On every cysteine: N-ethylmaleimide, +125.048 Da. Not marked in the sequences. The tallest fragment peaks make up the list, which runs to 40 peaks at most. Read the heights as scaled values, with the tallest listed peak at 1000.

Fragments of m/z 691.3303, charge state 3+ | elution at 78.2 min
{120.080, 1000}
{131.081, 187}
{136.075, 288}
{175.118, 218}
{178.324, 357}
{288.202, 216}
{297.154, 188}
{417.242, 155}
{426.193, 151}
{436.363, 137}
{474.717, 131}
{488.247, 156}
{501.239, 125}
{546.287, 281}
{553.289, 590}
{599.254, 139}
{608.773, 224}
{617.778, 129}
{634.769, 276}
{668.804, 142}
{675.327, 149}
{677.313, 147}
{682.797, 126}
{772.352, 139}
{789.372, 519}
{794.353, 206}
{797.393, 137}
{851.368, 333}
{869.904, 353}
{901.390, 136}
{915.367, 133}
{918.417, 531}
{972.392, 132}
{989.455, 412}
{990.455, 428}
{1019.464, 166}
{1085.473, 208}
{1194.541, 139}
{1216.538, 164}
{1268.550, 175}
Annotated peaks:
  175.12 y1
  288.20 y2
  417.24 y3
  546.29 y4
  675.33 y5
  789.37 y6
  918.42 y7
  989.46 y8
  772.35 y6-NH3
  901.39 y7-NH3
  488.25 b5-H2O
  131.08 a2
  120.08 immonium F
  990.46 y8 13C
First choice: SAFSLGGLGSGFAENEEELR as its M+2 isotope
Assignment confidence: 90%
Modifications: none
Molecular formula: C89H136N24O33
Monoisotopic mass: 2068.9702 Da
Explained intensity: 46%
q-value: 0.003
Observed mass: 2070.969 Da (M+2 peak)
Residues whose order the peaks leave open: S1-F12

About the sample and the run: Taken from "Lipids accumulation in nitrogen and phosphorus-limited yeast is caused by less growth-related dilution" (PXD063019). The study's record names Yarrowia lipolytica and Rhodotorula toruloides. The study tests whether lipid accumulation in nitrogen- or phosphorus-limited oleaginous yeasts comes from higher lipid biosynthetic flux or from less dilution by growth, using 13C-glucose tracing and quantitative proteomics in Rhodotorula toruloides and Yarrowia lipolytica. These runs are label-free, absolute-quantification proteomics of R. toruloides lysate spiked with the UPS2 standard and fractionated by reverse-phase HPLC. The sample: strain: IFO0880; material: cells; method: label-free data-dependent acquisition, Orbitrap Fusion Lumos. Proteolytic enzyme: trypsin. Fragment ions were generated by HCD.